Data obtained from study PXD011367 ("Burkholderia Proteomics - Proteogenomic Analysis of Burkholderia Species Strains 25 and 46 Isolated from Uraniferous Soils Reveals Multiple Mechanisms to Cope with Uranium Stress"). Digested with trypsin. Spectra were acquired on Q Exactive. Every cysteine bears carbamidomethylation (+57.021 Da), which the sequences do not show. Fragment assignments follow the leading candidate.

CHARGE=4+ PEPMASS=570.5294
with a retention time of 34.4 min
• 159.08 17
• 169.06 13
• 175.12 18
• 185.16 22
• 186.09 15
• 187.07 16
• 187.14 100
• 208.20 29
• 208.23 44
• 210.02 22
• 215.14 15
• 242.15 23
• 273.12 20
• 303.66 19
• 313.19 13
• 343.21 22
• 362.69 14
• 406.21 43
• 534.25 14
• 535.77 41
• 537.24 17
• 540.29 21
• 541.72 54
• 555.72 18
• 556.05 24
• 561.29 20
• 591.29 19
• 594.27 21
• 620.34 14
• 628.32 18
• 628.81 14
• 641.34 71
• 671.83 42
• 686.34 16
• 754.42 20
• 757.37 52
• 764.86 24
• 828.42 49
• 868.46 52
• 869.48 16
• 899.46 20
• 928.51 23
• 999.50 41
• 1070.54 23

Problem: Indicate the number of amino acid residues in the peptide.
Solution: 21 residues long.

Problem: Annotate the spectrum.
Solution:
y4 540.29
y5 +T 641.34
y6 +I 754.42
y7 +N 868.46
y8 +M 999.50
y9 +A 1070.54
y9²⁺ 535.77
y11²⁺ +GQ 628.32
y12²⁺ +S 671.83
y14²⁺ +GE 764.86
b2 +TI 215.14
b6 620.34
y10-NH3²⁺ 591.29
a2 187.14
internal-GE-CO 159.08
internal-GE-H2O 169.06
internal-GQ 186.09
internal-GE 187.07
internal-SGQ 273.12
internal-KGYG 406.21

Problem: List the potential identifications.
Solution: TIKGYGMGESGQAMNITHQQK
Estimated confidence: 0.99

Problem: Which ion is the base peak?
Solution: At m/z 187.14 the ion is a2, which denotes the first 2 residues (TI), charge 1+, minus CO.